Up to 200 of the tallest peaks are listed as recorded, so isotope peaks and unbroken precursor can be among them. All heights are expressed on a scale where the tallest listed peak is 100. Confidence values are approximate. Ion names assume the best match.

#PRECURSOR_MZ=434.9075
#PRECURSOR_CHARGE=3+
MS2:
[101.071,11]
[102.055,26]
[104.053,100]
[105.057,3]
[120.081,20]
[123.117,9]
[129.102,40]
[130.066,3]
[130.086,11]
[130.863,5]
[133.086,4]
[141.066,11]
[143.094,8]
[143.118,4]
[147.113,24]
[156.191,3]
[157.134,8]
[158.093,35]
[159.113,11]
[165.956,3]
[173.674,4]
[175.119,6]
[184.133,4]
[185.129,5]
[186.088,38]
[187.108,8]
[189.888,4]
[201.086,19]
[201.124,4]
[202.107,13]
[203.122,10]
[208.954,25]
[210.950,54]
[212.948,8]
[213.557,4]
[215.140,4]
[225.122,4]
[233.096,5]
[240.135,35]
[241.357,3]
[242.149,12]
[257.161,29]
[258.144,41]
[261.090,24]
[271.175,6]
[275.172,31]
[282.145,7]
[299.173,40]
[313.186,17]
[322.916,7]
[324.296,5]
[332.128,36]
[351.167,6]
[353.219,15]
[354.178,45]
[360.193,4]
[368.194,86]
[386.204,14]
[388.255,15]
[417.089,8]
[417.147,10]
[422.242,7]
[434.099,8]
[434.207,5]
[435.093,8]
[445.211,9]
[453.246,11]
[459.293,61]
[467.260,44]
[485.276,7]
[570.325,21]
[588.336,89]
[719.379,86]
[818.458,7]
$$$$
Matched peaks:
- y1, 147.113
- y2, 275.172
- y3, 388.255
- y4, 459.293
- y5, 588.336
- y6, 719.379
- y6++, 360.193
- b2, 186.088
- b3, 299.173
- b4, 386.204
- b5, 485.276
- y1-H2O, 129.102
- y1-NH3, 130.086
- y2-H2O, 257.161
- y2-NH3, 258.144
- y5-H2O, 570.325
- b3-NH3, 282.145
- b4-H2O, 368.194
- b5-H2O, 467.260
- a2, 158.093
- a3, 271.175
- internal AL-CO, 157.134
- internal SV-CO, 159.113
- internal AL, 185.129
- internal SV, 187.108
- internal EA, 201.086
- internal LS, 201.124
- internal ME-CO, 233.096
- internal LQ, 242.149
- internal ME, 261.090
- internal ALQ, 313.186
- internal MEA, 332.128
- internal MEAL, 445.211
- Imm-Q, 101.071
- Imm-E, 102.055
- Imm-M, 104.053
- Imm-M M+1, 105.057
Plausible peptides:
#1 NALSVVMEALQK	99%
Modified residues: none | Formula: C56H99N15O18S | Calculated monoisotopic mass: 1301.7013 Da | Precursor error: -0.5 ppm | Share of listed intensity explained: 73% | Bond coverage: 10 of 11 | Source protein: T-complex protein 1 subunit eta (Tb09.211.2570, Q38DP9) | Species: Trypanosoma brucei | Measured neutral mass: 1301.701 Da

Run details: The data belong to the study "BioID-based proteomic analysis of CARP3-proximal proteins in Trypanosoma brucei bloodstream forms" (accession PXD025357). Sample organism: Trypanosoma brucei. Conditions of this sample: material: cells; time: bloodstream form. The protease here was trypsin. Instrument used: Q Exactive. The peak lists were processed by MaxQuant, which moves fragments of known charge to their 1+ m/z.